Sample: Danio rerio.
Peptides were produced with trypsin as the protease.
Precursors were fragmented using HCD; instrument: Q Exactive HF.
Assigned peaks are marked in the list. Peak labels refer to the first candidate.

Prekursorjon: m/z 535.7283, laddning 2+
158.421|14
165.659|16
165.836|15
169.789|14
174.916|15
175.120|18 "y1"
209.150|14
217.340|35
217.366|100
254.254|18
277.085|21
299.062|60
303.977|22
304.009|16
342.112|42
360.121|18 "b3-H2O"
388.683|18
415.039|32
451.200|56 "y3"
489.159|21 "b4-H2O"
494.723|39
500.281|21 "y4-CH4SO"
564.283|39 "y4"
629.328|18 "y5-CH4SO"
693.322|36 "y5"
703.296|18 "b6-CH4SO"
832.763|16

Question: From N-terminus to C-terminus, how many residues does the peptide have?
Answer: 8 residues long.

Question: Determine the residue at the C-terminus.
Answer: R (arginine).

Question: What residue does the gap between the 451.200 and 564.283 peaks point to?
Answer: Between the peaks lies a gap of 113.083, matching leucine or isoleucine (L/I), for which the residue mass is 113.084.

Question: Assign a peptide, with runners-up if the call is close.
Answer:
1) ETM[+15.9949]ELM[+15.9949]ER - 0.99

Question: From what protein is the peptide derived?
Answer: Moesin b (msnb, E7F638), residues 341 to 348.